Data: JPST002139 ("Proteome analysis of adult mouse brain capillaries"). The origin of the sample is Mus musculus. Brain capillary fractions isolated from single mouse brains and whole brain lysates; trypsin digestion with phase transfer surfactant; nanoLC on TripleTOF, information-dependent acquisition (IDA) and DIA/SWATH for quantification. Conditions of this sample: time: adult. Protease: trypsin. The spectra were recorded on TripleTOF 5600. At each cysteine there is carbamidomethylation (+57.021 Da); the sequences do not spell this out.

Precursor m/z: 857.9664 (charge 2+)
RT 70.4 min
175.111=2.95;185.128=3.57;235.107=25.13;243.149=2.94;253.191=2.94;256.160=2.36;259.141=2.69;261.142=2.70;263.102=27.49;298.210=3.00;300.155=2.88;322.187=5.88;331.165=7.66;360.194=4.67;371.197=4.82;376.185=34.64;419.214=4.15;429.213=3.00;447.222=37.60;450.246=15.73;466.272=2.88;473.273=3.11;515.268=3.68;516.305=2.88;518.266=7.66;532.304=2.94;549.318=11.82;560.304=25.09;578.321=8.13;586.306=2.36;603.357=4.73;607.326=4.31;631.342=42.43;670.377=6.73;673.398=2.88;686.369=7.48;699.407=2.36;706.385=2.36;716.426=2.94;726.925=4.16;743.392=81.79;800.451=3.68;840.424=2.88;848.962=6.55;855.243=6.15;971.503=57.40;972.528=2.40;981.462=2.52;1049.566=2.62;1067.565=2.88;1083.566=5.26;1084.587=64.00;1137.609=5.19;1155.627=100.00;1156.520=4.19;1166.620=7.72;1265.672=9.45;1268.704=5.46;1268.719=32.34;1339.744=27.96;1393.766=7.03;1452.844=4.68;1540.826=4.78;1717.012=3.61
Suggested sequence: DFLALALLDGHVQFR
Match confidence: very high, 99%
Runners-up: none close
Molecular formula: C80H123N21O21
Monoisotopic mass: 1713.9202 Da
Error: -1.2 ppm
Bonds covered: 13 of 14
Measured neutral mass: 1713.918 Da
Order taken from the database: L8-D9
Peak annotations: int(LA) = 185.13, a2 = 235.11, b2 = 263.10, int(LAL) = 298.21, y2 = 322.19, b3 = 376.19, b4-H2O = 429.21, b4 = 447.22, y3 = 450.25, y4 = 549.32, b5 = 560.30, y10^2 = 578.32, b6 = 631.34, y12^2 = 670.38, y5 = 686.37, y13^2 = 726.93, y6 = 743.39, y14^2 = 800.45, precursor-H2O^2 = 848.96, y8 = 971.50, b9 = 972.53, y9-NH3 = 1067.57, y9 = 1084.59, y10-H2O = 1137.61, y10 = 1155.63, b11 = 1166.62, b12 = 1265.67, y11 = 1268.70, y12 = 1339.74, b13 = 1393.77, y13 = 1452.84, b14 = 1540.83